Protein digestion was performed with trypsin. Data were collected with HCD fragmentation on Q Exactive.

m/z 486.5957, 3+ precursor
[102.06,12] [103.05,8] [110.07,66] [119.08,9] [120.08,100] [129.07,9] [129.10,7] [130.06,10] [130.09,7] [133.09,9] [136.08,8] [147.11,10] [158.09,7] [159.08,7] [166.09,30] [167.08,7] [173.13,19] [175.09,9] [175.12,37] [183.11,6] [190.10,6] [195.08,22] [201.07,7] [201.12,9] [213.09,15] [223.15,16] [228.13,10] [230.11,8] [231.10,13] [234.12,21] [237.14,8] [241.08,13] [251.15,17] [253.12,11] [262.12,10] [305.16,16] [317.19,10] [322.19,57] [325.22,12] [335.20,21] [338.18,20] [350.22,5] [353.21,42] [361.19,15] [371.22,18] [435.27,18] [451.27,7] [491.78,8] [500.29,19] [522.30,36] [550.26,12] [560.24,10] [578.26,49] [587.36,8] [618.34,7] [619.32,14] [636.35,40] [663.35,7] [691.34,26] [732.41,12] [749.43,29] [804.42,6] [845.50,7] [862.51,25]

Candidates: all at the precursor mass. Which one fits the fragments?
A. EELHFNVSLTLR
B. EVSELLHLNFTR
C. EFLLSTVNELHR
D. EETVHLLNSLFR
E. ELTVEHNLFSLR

Best fit: D

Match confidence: 99%
Fragment matches: 102.06: a(1) | 110.07: imm(H) | 120.08: imm(F) | 158.09: y(1)-NH3 | 173.13: TV-CO internal | 175.12: y(1) | 183.11: TV-H2O internal | 201.12: TV internal | 223.15: HL-CO internal | 228.13: LN internal | 231.10: a(2) | 237.14: VH internal | 241.08: b(2)-H2O | 251.15: HL internal | 305.16: y(2)-NH3 | 322.19: y(2) | 338.18: TVH internal | 350.22: VHL internal | 435.27: y(3) | 451.27: TVHL internal | 491.78: y(8)-NH3++ | 500.29: y(8)++ | 522.30: y(4) | 578.26: b(5)-H2O | 618.34: y(5)-H2O | 619.32: y(5)-NH3 | 636.35: y(5) | 691.34: b(6)-H2O | 732.41: y(6)-NH3 | 749.43: y(6) | 804.42: b(7)-H2O | 862.51: y(7)